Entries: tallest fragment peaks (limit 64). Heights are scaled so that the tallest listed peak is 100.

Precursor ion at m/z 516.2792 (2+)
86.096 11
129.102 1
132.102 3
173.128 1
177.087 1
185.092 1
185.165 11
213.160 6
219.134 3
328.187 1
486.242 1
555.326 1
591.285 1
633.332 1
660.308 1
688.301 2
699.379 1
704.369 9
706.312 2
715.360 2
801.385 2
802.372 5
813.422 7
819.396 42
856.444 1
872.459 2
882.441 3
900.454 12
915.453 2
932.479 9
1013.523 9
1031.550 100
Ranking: {"VLDARGSNSL": "99%"}
Molecular formula: C42H74N14O16 | Monoisotopic mass: 1030.5407 Da | Mass error: +3.0 ppm | From protein: Transmembrane protein 33 (TMEM33, P57088) | Residues: 130-139 | Species: Homo sapiens | Measured neutral mass: 1030.544 Da | Stretches of unproven order: G6-S7
Matched peaks:
imm. L/I 86.096
y1 132.102
a2 185.165
b2 213.160
y2 219.134
b3 328.187
b5 555.326
y6 633.332
b7 699.379
y7 704.369
y8-H2O 801.385
y8-NH3 802.372
b8 813.422
y8 819.396
a9 872.459
b9-H2O 882.441
b9 900.454
y9-NH3 915.453
y9 932.479
precursor 1031.550

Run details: Species of origin: Homo sapiens. Digestion protocol: none (no protease). Instrument of acquisition: Orbitrap Fusion.